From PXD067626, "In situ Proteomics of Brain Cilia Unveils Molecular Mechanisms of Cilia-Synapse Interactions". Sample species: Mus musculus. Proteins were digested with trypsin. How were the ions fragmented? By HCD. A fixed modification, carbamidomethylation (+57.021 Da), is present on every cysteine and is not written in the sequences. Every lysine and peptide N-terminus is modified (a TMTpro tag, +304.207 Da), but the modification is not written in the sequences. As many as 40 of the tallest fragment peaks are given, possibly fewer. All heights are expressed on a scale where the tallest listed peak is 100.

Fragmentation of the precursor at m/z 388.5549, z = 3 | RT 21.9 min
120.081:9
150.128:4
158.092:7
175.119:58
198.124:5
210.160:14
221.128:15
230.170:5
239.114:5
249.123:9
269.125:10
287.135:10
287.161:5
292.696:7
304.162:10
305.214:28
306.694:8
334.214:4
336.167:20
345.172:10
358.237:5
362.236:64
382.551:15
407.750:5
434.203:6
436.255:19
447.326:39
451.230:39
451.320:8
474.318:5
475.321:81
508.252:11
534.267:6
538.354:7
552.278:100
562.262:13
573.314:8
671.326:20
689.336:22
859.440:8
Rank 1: GLHTFER
Assignment confidence: near certain
Modified residues: only the fixed ones
Chemical formula: C46[13C]7H83N13[15N]2O14
Theoretical neutral mass: 1162.6419 Da
Error: +0.8 ppm
Matched intensity: 80%
Backbone bonds with an ion: 6 of 6
Measured neutral mass: 1162.643 Da
Fragment assignments:
120.081 immonium F
158.092 y1-NH3
175.119 y1
221.128 int TF-CO
239.114 int HT
249.123 int TF
287.135 y2-NH3
304.162 y2
305.214 whole tag
306.694 b3^2
336.167 y5-H2O^2
345.172 y5^2
362.236 b1
382.551 p-H2O^3
434.203 y3-NH3
447.326 a2
451.230 y3
475.321 b2
534.267 y4-H2O
552.278 y4
671.326 y5-H2O
689.336 y5